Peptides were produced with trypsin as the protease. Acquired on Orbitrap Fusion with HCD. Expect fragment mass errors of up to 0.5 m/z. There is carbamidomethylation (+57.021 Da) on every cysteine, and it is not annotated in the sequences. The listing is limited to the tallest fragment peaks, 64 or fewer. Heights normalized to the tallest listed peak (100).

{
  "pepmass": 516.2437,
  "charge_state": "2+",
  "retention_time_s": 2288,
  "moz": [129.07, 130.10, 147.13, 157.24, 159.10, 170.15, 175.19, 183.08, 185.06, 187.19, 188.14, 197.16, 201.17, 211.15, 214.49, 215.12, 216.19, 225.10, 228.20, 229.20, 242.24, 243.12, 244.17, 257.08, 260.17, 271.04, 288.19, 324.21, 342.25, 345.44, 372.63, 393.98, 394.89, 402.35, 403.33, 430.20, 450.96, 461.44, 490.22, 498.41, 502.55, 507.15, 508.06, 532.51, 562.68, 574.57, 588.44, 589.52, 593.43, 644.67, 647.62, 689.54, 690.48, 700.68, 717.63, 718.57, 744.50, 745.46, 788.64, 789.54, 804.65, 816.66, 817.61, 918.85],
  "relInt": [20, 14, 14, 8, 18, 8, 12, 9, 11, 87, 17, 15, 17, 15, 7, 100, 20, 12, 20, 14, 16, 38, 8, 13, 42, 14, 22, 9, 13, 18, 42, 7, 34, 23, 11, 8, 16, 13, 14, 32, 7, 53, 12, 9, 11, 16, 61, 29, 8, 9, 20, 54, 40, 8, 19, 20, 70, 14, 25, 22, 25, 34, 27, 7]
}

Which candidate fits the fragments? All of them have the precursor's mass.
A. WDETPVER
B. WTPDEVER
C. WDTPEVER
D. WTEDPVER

It is B, WTPDEVER.

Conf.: almost certain
Peak assignments: 157.24 y1-H2O | 175.19 y1 | 260.17 a2 | 288.19 b2 | 372.63 y6^2 | 507.15 precursor-H2O^2 | 532.51 y4 | 744.50 y6 | 745.46 y6+i